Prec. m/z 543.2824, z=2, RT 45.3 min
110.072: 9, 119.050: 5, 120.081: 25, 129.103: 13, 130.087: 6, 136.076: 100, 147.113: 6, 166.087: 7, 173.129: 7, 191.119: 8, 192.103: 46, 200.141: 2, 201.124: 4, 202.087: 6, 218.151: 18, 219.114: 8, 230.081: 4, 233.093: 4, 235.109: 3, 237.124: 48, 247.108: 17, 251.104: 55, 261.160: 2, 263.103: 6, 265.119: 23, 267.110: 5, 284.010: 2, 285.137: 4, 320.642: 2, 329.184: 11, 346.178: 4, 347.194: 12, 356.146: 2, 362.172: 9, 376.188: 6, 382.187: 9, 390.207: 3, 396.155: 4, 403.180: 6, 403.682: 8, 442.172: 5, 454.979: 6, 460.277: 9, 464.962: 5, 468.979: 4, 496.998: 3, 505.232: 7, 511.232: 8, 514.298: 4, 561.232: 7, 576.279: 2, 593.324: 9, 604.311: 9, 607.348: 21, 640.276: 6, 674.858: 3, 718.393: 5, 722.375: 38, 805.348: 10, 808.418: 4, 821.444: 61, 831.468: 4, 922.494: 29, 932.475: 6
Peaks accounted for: F immonium 120.08; y1-18 129.10; y1-17 130.09; Y immonium 136.08; y1 147.11; y2-18 200.14; y2-17 201.12; y2 218.15; int. N[Deamidated]F-28 235.11; a2 237.12; b2-18 247.11; int. FL 261.16; int. N[Deamidated]F 263.10; b2 265.12; y3-18 329.18; b3-18 346.18; y3 347.19; int. VN[Deamidated]F 362.17; int. N[Deamidated]FL 376.19; int. FLE 390.21; y4 460.28; int. N[Deamidated]FLE 505.23; y5 607.35; y6 722.38; y7 821.44; y8 922.49
Rank 1: YTVN[Deamidated]FLEAK
How sure: very high, 99%
Modifications: deamidation on N4
Formula: C51H76N10O16
Calculated monoisotopic mass: 1084.5441 Da
Matched intensity: 62%
Backbone bonds with an ion: 8 of 8
Source protein: Histone-arginine methyltransferase CARM1 (CARM1, Q86X55)
Position in protein: 355-363
Taxon: Homo sapiens
Residues the ladder does not order: none

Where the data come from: Organism(s): Homo sapiens. The sample was digested using trypsin. Fragmentation type: HCD.